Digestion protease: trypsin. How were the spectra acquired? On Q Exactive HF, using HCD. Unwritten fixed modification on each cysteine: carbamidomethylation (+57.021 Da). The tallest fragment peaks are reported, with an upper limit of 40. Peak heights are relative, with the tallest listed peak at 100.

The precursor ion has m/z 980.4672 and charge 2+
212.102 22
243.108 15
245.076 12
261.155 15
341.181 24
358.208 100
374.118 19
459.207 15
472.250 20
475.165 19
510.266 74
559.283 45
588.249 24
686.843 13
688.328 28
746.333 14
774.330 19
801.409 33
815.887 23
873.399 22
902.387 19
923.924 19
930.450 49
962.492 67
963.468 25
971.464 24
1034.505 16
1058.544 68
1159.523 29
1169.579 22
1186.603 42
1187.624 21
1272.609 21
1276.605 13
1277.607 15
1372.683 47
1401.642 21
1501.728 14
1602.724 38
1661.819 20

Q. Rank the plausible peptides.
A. LTDEEWQKELESNPNK [0.99]

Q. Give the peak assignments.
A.
  212.102 internal NP
  245.076 internal DE
  261.155 y2
  341.181 y3-NH3
  358.208 y3
  374.118 internal DEE
  459.207 b4
  472.250 y4
  475.165 internal TDEE
  559.283 y5
  588.249 b5
  686.843 y11 2+
  688.328 y6
  746.333 a6
  774.330 b6
  801.409 y7
  815.887 y13 2+
  873.399 y14 2+
  902.387 b7
  923.924 y15 2+
  930.450 y8
  971.464 precursor-H2O 2+
  1058.544 y9
  1159.523 b9
  1169.579 y10-NH3
  1186.603 y10
  1272.609 b10
  1372.683 y11
  1401.642 b11
  1501.728 y12
  1602.724 b13

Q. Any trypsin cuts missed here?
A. 1 missed: after K8.

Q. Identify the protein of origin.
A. YARHG domain-containing protein (PBR_0857, D8E0N2), residues 717 to 732.

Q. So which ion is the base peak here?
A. The peak at m/z 358.208 is assigned to y3, which represents the last 3 residues (PNK), charge 1+.